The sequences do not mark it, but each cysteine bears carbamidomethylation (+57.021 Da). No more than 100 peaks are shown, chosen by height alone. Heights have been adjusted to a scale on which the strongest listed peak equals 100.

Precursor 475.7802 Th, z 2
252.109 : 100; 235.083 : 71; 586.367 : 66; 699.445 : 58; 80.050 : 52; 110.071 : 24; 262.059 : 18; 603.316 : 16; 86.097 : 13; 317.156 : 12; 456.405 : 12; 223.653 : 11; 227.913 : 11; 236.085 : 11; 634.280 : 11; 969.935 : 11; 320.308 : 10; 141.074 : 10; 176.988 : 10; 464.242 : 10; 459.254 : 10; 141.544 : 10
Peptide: NHLLQGLR (prob. 0.90)
Molecular formula: C41H71N15O11 | Matched intensity: 62% | Bond coverage: 2 of 7 | Precursor neutral mass: 949.546 Da | Residues the ladder does not order: N1-H2, L4-R8
Peaks accounted for: [(586.367, "y5"), (699.445, "y6"), (252.109, "b2"), (235.083, "b2-17"), (86.097, "immonium L/I"), (110.071, "immonium H"), (236.085, "b2-17 13C")]

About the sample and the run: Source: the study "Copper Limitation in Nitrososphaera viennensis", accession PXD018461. Species sampled: Nitrososphaera viennensis EN76. Sample conditions: strain: EN76; material: cells; treatment: copper limitation (TETA chelator); time: 13 days; extract: TRIzol protein extract. Digested with trypsin. The spectra were recorded on Q Exactive Plus. Multiply charged fragments may be listed at their singly charged m/z, since the data were charge-deconvoluted.